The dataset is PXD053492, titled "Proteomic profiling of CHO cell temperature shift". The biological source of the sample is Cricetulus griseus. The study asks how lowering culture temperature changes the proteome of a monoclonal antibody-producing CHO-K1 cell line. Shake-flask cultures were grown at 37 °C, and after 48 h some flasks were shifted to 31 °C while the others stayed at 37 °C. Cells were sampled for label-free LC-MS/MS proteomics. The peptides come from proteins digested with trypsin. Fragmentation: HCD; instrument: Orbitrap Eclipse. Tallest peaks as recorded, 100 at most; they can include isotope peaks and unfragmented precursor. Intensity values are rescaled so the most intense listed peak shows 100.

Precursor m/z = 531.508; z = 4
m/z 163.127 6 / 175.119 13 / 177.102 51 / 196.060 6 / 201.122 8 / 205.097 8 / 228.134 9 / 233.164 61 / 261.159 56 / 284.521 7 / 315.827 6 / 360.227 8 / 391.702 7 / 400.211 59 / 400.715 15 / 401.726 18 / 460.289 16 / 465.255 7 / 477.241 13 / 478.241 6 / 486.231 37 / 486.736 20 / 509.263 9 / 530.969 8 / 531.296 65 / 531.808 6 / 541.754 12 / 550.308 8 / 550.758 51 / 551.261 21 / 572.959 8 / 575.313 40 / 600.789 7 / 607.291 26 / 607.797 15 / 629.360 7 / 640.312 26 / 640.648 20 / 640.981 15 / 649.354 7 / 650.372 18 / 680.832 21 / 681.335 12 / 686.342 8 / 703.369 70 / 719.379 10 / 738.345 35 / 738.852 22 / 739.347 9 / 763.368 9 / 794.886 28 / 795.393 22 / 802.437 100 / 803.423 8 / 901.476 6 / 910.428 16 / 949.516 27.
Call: GFSDKLDFLEGDQRPNER (99%)
Molecular formula: C91H139N27O32; Monoisotopic mass: 2122.0079 Da; Explained intensity: 53%; Bond coverage: 10 of 17; From protein: EBNA1 binding protein 2 (Ebna1bp2, G3HFH8); Precursor neutral mass: 2122.003 Da; Stretches of unproven order: G1-F2, S3-D4, G11-D12, Q13-E17
Ion assignments: 175.119 [y1] | 400.211 [y6++] | 486.231 [y8++] | 550.758 [y9++] | 680.832 [y11++] | 738.345 [y12++] | 794.886 [y13++] | 572.959 [y14+++] | 640.312 [y16+++] | 205.097 [b2] | 763.368 [b7] | 910.428 [b8] | 391.702 [y6-NH3++] | 541.754 [y9-H2O++] | 177.102 [a2] | 233.164 [int. FL-CO] | 261.159 [int. FL] | 400.715 [y6++ iso1] | 486.736 [y8++ iso1] | 551.261 [y9++ iso1] | 640.648 [y16+++ iso1] | 640.981 [y16+++ iso2] | 681.335 [y11++ iso1] | 738.852 [y12++ iso1] | 795.393 [y13++ iso1]